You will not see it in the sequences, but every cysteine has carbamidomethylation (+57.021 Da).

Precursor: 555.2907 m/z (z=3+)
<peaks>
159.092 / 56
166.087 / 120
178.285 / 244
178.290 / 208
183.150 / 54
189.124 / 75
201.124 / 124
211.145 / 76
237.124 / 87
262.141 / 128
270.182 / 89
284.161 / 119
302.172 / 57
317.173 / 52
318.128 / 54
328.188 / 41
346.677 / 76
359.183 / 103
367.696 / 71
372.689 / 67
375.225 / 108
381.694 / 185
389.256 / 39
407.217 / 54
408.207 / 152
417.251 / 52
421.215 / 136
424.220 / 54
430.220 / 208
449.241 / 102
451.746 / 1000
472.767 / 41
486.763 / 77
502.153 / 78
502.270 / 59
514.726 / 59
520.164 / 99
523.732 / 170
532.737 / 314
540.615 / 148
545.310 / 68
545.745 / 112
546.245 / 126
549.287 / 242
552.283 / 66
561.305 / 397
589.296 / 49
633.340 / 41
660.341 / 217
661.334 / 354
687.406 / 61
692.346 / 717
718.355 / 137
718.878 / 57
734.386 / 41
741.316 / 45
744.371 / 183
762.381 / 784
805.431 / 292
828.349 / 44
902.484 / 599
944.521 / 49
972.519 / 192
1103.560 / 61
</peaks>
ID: DIRFETPLMWIDK (almost certain, 99%)
PTMs: none
Error: +3.8 ppm
Matched intensity: 64%
Source protein: 7-cyano-7-deazaguanine synthase (queC, Q8XE52)
Location: 153-165
Protein's organism: Escherichia coli
Observed mass: 1662.850 Da
Peak labels: {"451.75": "y7++", "762.38": "b6", "692.35": "y5", "902.48": "y7", "561.31": "y4", "661.33": "b5", "805.43": "y6", "549.29": "p-H2O+++", "430.22": "b7++", "972.52": "b8", "381.69": "b6++", "744.37": "b6-H2O", "421.22": "b7-H2O++", "262.14": "y2", "201.12": "a2", "375.23": "y3", "486.76": "b8++", "346.68": "y5++", "211.15": "internal-PL", "372.69": "b6-H2O++", "552.28": "b9++", "1103.56": "b9", "502.27": "y8++", "159.09": "immonium W", "318.13": "internal-MW", "183.15": "internal-PL-CO", "944.52": "a8", "633.34": "a5", "734.39": "a6"}

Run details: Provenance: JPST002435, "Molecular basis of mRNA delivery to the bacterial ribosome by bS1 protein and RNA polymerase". The origin of the sample is Escherichia coli. Sample details: fraction: peptide SEC fraction 11. Digested with trypsin. The mass spectrometer used was Orbitrap Fusion Lumos, with HCD as the fragmentation method.